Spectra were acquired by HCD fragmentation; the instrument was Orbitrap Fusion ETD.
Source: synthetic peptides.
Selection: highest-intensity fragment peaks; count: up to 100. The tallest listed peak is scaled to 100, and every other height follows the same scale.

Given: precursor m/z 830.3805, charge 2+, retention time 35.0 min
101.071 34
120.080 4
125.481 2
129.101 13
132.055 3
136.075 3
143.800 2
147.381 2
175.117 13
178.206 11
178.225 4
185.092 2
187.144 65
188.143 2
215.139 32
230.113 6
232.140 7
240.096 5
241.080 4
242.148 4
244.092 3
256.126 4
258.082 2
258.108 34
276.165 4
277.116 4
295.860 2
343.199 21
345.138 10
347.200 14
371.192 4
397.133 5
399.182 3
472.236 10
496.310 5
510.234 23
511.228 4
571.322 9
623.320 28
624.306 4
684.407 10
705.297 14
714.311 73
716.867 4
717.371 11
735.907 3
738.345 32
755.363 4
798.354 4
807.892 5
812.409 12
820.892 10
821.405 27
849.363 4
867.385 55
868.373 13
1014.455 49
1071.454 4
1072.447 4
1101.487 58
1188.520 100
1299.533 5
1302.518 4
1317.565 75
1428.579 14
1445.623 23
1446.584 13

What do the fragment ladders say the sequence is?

The precursor m/z of 830.3805 at charge 2+ translates to a neutral mass of 1658.746 Da.

y ladder, starting at 19.018 for water plus a proton, read from the C-terminus:
y1 175.117: +156.099 = R
y2 276.165: +101.048 = T
y3 347.200: +71.035 = A
y4 510.234: +163.034 = M(+31.99)
y5 623.320: +113.086 = L/I
y6 738.345: +115.025 = D
y7 867.385: +129.040 = E
y8 1014.455: +147.070 = F
y9 1101.487: +87.032 = S
y10 1188.520: +87.033 = S
y11 1317.565: +129.045 = E
y12 1445.623: +128.058 = Q
Taking the last y ion from MH+ leaves 214.13 = possibly L/I + T (order not shown)

b ions in order from the N-terminus, measured from a proton (1.007):
b2 215.139: +214.132 = possibly L/I + T (order not shown)
b3 343.199: +128.060 = Q
b4 472.236: +129.037 = E

Putting the steps together: {214.132}QESSFEDLM[Dioxidation]ATR. This is not a full sequence. L = Leu or Ile.

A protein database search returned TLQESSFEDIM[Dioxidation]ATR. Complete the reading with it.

- TL: calculated 214.132, observed 214.132
Its calculated mass is 1658.746 Da, and the precursor gives 1658.746.

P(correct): 90%
Peak labels: 101.071 immonium Q, 120.080 immonium F, 175.117 y1, 187.144 a2, 215.139 b2, 230.113 int(QE-CO), 240.096 int(QE-H2O), 242.148 int(LQ), 258.108 int(QE), 276.165 y2, 277.116 int(FE), 343.199 b3, 345.138 int(QES), 347.200 y3, 371.192 int(LQE), 472.236 b4, 510.234 y4, 623.320 y5, 714.311 y12-H2O^2, 738.345 y6, 867.385 y7, 1014.455 y8, 1101.487 y9, 1188.520 y10, 1317.565 y11, 1428.579 y12-NH3, 1445.623 y12